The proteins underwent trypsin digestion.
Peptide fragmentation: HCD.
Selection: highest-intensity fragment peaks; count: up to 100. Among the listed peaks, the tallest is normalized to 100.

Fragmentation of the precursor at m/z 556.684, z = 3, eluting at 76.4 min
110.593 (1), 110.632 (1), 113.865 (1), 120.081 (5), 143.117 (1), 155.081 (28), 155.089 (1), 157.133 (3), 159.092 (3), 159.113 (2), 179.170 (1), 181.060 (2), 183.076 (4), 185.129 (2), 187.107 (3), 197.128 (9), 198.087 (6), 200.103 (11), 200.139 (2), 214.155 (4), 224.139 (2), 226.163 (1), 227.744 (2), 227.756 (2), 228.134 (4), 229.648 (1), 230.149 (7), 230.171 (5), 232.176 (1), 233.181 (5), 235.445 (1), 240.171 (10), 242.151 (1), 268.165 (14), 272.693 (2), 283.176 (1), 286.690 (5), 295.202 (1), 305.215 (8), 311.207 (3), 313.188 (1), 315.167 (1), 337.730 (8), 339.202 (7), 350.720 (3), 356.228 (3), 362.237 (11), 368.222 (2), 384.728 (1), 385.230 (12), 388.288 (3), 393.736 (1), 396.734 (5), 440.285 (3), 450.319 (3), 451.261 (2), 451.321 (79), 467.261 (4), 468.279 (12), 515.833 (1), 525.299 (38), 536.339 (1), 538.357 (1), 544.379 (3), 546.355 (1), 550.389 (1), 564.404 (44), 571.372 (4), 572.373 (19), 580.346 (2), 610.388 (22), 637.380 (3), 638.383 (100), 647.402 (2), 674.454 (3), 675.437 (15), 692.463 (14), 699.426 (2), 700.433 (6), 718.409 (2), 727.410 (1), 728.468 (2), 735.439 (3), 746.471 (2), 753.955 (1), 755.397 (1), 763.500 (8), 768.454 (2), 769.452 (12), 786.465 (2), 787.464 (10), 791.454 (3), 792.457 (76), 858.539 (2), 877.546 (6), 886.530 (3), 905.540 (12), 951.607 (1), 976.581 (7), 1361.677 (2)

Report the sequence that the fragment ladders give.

Since the precursor at m/z 556.684 has charge 3+, its neutral mass is 1667.030 Da.

The y series is read from the C-terminus and starts from water plus a proton (19.018):
y1 451.321: +432.303 = K(+304.21)
y2 564.404: +113.083 = L/I
y3 692.463: +128.059 = Q
y4 763.500: +71.037 = A
From the last y ion to the intact peptide (MH+): 904.54 = an unread stretch

b ions, from the N-terminus, starting at a proton (1.007):
b1 468.279: +467.272 = Y with the terminal +304.21
b2 525.299: +57.020 = G
b3 638.383: +113.084 = L/I
b4 735.439: +97.056 = P
b5 792.457: +57.018 = G
b6 905.540: +113.083 = L/I
b7 976.581: +71.041 = A
Interval from the last b ion to the full peptide (MH+ less H2O): 673.45 = an unread stretch

The matched peptide is [TMTpro]-YGLPGLAQLK[TMTpro], calculated mass 1667.027 Da. The steps do not tell L from I, so the letters chosen there are not shown by the ladders.

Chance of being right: 99%
Explained peaks: b3 (638.383); y1 (451.321); b5 (792.457); y2 (564.404); b2 (525.299); int PG (155.081); a3 (610.388); y8++ (572.373); y3-NH3 (675.437); int GLP (268.165); y3 (692.463); b1 (468.279); b6 (905.540); int AQ (200.103); y4 (763.500); intact tag (305.215); int PGLA (339.202); b7 (976.581); a6 (877.546); int PGLAQ (467.261); int QL-CO (214.155); y3-H2O (674.454); int LA-CO (157.133); a1 (440.285); b4 (735.439); int LA (185.129); y4-NH3 (746.471); int PGLAQL (580.346); int LAQ (313.188); int QL (242.151); y7++ (515.833); y1++ (226.163)